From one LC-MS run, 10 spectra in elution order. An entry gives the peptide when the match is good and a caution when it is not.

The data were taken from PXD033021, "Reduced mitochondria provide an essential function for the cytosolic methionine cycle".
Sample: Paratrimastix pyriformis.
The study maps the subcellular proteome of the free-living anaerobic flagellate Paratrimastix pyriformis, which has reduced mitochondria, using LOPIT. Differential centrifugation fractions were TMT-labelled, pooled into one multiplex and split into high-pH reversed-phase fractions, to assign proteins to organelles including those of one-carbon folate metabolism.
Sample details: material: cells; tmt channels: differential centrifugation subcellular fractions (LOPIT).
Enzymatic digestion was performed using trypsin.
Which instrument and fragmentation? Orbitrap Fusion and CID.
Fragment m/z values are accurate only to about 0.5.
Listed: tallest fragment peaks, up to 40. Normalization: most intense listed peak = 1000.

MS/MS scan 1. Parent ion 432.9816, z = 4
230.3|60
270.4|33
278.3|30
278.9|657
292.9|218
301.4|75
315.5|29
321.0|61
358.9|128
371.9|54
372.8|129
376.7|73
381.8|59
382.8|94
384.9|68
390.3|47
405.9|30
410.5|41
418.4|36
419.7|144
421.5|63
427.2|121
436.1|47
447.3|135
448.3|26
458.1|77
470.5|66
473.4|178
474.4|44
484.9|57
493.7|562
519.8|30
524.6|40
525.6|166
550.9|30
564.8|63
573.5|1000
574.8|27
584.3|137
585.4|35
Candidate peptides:
1. [TMT6plex]-C[Carbamidomethyl]GHC[Carbamidomethyl]NQ[Deamidated]LRPK[TMT6plex]	60%
2. [TMT6plex]-C[Carbamidomethyl]GHC[Carbamidomethyl]N[Deamidated]QLRPK[TMT6plex]	35%
Localization is not certain.
Measured neutral mass: 1727.897 Da
Assigned peaks for the first candidate: 573.5 = y7^2; 493.7 = y6^2; 292.9 = b3^2; 473.4 = y2; 419.7 = b8^3; 584.3 = b3; 447.3 = b2; 372.8 = b4^2; 382.8 = y7^3; 390.3 = b1; 474.4 = y2 isotope; 585.4 = b3 isotope; 448.3 = b2 isotope

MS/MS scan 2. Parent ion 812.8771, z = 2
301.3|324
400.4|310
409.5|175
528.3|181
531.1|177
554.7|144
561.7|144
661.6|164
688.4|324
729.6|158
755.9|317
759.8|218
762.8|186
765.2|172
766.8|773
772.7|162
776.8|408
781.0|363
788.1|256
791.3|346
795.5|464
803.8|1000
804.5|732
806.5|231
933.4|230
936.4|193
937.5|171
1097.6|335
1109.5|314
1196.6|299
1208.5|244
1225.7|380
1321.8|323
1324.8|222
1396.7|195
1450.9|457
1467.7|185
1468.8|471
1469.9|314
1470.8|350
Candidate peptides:
1. [TMT6plex]-AVQC[Carbamidomethyl]MNQ[Deamidated]C[Carbamidomethyl]VER	90%
Chemical formula: C61[13C]4H110N19[15N]O22S3
Calculated mass: 1623.7370 Da
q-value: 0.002
Measured neutral mass: 1623.740 Da
Assigned peaks: 803.8 = parent-H2O^2; 1450.9 = b10; 1225.7 = y9; 1097.6 = y8; 301.3 = b1; 688.4 = b4; 1321.8 = b9; 400.4 = b2; 1208.5 = y9-NH3; 806.5 = y6; 933.4 = b6; 1324.8 = y10; 528.3 = b3

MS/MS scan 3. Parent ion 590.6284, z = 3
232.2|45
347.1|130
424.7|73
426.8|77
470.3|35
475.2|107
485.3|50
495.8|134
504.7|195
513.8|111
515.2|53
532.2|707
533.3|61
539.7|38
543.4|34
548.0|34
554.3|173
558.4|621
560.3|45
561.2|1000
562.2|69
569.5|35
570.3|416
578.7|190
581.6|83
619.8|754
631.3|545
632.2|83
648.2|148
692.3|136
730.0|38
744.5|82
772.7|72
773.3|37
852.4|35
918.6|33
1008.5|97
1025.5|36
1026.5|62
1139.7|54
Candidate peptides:
1. [TMT6plex]-DAYIC[Carbamidomethyl]SSLVGQN[Deamidated]GR	95%
Chemical formula: C71[13C]4H121N20[15N]O26S
Calculated mass: 1768.8617 Da
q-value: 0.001
Measured neutral mass: 1768.863 Da
Assigned peaks: 561.2 = b3-H2O or b8-H2O^2; 619.8 = b9^2; 532.2 = y5; 631.3 = y6; 570.3 = b8^2; 504.7 = b7-H2O^2; 648.2 = b10^2; 692.3 = b4; 347.1 = y3; 513.8 = b7^2; 475.2 = y4; 1008.5 = b7-H2O; 632.2 = y6 isotope; 744.5 = y7; 1026.5 = b7; 533.3 = y5 isotope; 1139.7 = b8; 515.2 = y5-NH3; 232.2 = y2; 539.7 = y10^2; 852.4 = b5

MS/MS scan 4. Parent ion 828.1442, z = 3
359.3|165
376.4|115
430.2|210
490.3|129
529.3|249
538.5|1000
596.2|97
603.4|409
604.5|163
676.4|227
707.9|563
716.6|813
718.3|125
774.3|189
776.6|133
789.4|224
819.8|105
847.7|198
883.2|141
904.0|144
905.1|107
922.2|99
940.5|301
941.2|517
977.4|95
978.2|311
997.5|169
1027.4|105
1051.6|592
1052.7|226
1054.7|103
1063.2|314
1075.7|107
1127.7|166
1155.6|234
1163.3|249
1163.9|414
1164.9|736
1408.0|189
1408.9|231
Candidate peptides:
1. [TMT6plex]-Q[Deamidated]AVFLFDQLDK[TMT6plex]DINK[TMT6plex]	99%
Chemical formula: C106[13C]12H187N22[15N]3O32
Calculated mass: 2481.4088 Da
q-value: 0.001
Measured neutral mass: 2481.411 Da
Assigned peaks: 538.5 = y5^2; 716.6 = y8^2; 1051.6 = b7; 603.4 = y3; 940.5 = b12^2; 529.3 = b3; 676.4 = b4; 1052.7 = b7 isotope; 789.4 = b5; 430.2 = b2; 847.7 = y10^2; 774.3 = y9^2; 997.5 = b13^2; 359.3 = b1 or y1-NH3; 604.5 = y3 isotope; 904.0 = y11^2; 883.2 = b11^2; 490.3 = y2; 376.4 = y1; 1075.7 = y5; 1027.4 = y13^2; 977.4 = y12^2

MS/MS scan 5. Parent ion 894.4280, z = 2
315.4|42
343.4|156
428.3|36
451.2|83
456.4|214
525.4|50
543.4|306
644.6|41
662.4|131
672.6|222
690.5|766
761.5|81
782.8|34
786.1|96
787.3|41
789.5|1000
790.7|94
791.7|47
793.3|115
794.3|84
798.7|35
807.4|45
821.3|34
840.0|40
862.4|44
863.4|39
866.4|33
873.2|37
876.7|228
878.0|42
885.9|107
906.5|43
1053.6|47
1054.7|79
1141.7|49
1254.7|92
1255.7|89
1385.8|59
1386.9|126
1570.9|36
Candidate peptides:
1. AM[Oxidation]AIMNSFINDIFER	70%
2. AMAIM[Oxidation]NSFINDIFER	15%
Localization is not certain.
Measured neutral mass: 1786.841 Da
Assigned peaks for the first candidate: 662.4 = y5-NH3; 793.3 = y6; 1254.7 = y10; 1255.7 = y10 isotope; 451.2 = y3; 1385.8 = y11; 1053.6 = y8; 906.5 = y7

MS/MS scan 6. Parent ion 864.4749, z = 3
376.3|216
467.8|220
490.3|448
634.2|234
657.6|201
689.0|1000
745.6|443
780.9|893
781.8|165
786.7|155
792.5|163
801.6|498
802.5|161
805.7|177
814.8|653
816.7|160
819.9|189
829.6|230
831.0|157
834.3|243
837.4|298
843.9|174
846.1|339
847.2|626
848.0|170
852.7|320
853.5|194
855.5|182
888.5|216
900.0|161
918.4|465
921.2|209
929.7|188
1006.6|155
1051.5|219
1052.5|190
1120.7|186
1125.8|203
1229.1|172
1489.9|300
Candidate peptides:
1. [TMT6plex]-QSDYINGLANAIALADQ[Deamidated]LNK[TMT6plex]	85%
Chemical formula: C108[13C]8H189N27[15N]2O37
Calculated mass: 2590.4008 Da
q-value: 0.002
Measured neutral mass: 2590.403 Da
Assigned peaks: 689.0 = b11^2; 780.9 = b13^2; 847.2 = y5; 918.4 = y6; 490.3 = y2; 745.6 = b12^2; 1489.9 = b12; 837.4 = b14^2; 1051.5 = b18^2; 376.3 = y1; 1120.7 = b8

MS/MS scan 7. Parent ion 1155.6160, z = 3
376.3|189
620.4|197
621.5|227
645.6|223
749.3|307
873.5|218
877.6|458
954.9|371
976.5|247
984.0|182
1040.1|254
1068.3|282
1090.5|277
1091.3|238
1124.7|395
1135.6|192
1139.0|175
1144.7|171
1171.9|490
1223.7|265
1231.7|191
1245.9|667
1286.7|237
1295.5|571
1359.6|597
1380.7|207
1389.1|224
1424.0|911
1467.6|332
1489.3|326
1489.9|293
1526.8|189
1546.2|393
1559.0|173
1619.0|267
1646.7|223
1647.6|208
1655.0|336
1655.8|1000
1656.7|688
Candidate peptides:
1. [TMT6plex]-GQTW[Trp->Kynurenin]GGSLIRPEATGYGLTYFVQEMLK[TMT6plex]	30%
Measured neutral mass: 3463.826 Da
Assigned peaks: 1171.9 = b20^2; 877.6 = y5; 954.9 = b16^2; 749.3 = y4; 1090.5 = b19^2; 1040.1 = y16^2; 976.5 = y6; 1286.7 = y8; 645.6 = b10^2; 873.5 = b15^2; 1380.7 = y23^2; 620.4 = y3; 376.3 = y1; 984.0 = y24^3

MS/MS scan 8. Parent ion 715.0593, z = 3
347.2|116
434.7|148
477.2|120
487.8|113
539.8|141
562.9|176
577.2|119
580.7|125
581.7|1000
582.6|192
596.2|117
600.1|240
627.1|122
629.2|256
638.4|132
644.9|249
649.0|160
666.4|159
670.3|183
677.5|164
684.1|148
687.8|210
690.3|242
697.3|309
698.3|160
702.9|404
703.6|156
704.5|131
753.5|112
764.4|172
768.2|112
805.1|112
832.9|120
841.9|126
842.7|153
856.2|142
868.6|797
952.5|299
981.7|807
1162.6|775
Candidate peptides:
1. [TMT6plex]-LPTLVDIPLFDQTNN[Deamidated]GR	75%
2. [TMT6plex]-LPTLVDIPLFDQTN[Deamidated]NGR	5%
3. [TMT6plex]-LPTLVDIPLFDQ[Deamidated]TNNGR	5%
Localization is not certain.
Measured neutral mass: 2142.156 Da
Assigned peaks for the first candidate: 581.7 = y10^2; 981.7 = b7; 868.6 = b6; 1162.6 = y10; 952.5 = y8; 690.3 = y6; 670.3 = b10^2; 539.8 = b8^2; 638.4 = y11^2; 347.2 = y3; 753.5 = b5

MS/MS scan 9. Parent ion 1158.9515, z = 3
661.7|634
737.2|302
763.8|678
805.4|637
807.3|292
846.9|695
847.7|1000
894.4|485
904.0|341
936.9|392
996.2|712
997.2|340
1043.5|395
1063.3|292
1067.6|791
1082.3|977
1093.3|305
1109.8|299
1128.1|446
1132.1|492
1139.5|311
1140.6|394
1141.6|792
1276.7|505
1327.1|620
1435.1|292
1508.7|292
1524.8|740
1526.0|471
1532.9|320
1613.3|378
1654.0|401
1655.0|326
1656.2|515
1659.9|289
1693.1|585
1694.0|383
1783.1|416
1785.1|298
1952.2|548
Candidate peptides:
1. [TMT6plex]-LLLN[Deamidated]QIAAGTLDAEEPAPSSLSTFLQNFQR	30%
2. [TMT6plex]-LLLNQ[Deamidated]IAAGTLDAEEPAPSSLSTFLQNFQR	20%
Localization is not certain.
Measured neutral mass: 3473.833 Da
Assigned peaks for the first candidate: 1067.6 = b8; 1524.8 = y13; 846.9 = y15^2; 805.4 = y6; 1693.1 = y15; 1526.0 = y13 isotope; 1783.1 = b15; 1654.0 = b14; 1140.6 = y9; 1694.0 = y15 isotope; 1655.0 = b14 isotope

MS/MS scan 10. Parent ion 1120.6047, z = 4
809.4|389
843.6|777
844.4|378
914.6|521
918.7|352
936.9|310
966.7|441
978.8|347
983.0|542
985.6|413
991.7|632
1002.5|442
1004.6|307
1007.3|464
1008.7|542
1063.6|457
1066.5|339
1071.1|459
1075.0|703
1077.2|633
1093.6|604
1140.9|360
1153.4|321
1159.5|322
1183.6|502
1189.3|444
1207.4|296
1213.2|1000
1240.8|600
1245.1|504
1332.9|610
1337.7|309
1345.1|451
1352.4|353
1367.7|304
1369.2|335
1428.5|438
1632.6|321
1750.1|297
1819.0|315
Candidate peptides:
1. [TMT6plex]-TNVLMGTLSPAQLAAITSYQMSVGTLTDVTQAAAPEAVAK[TMT6plex] via the M+1 peak	50%
Measured neutral mass: 4478.390 Da (M+1 peak)
Assigned peaks: 843.6 = y6; 1332.9 = b24^2; 1240.8 = y22^2; 914.6 = y7; 985.6 = y8; 1159.5 = y21^2